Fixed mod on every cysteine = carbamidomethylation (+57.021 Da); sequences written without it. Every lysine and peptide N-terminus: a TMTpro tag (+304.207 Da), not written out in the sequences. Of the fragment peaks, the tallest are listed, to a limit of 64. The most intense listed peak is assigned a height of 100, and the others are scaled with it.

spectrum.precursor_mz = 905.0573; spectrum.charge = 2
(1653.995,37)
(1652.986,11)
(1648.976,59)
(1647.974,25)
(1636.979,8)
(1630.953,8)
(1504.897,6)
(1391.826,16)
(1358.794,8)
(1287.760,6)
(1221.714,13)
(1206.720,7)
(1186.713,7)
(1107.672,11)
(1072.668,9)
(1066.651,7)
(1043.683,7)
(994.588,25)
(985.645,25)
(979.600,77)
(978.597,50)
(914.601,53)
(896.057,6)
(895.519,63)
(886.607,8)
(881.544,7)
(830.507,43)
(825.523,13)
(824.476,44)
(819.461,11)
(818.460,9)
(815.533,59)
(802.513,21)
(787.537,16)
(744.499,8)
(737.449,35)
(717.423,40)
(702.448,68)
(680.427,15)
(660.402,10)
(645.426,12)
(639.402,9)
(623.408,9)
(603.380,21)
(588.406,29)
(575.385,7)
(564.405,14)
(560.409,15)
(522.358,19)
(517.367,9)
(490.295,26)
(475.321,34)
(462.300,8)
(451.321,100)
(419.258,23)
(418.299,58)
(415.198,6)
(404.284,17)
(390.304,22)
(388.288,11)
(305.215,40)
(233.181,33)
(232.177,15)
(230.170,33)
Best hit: LGLNLVASGGTAK
P(correct): 0.99
Calculated monoisotopic mass: 1808.1017 Da
Matched intensity: 53%
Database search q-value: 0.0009
From protein: Bifunctional purine biosynthesis protein ATIC (ATIC, P31939)
Location: 27-39
Measured neutral mass: 1808.100 Da
Annotated peaks: 305.22 (intact tag), 390.30 (a1), 418.30 (b1), 451.32 (y1), 475.32 (b2), 522.36 (y2), 560.41 (a3), 588.41 (b3), 623.41 (y3), 680.43 (y4), 702.45 (b4), 737.45 (y5), 787.54 (a5), 815.53 (b5), 824.48 (y6), 886.61 (a6), 895.52 (y7), 896.06 (precursor-H2O²⁺), 914.60 (b6), 985.65 (b7), 994.59 (y8), 1072.67 (b8), 1107.67 (y9), 1186.71 (b10), 1221.71 (y10), 1287.76 (b11), 1358.79 (b12), 1391.83 (y12)

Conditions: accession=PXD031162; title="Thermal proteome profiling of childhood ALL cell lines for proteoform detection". The material is from Homo sapiens. Thermal proteome profiling of 20 childhood B cell precursor acute lymphoblastic leukemia cell lines was used to detect functional proteoform groups from peptide melting curves and to link proteoform thermal stability to drug sensitivity. Each TMTpro 16-plex set combines eight heating temperatures (41–63 °C) of two cell lines and was deeply fractionated by HiRIEF before LC-MS/MS. Conditions of this sample: material: cells; health: childhood B cell precursor acute lymphoblastic leukemia; extract: soluble protein after heat treatment; fraction: 56. Digestion of the proteins employed trypsin. Acquisition: HCD on Q Exactive HF.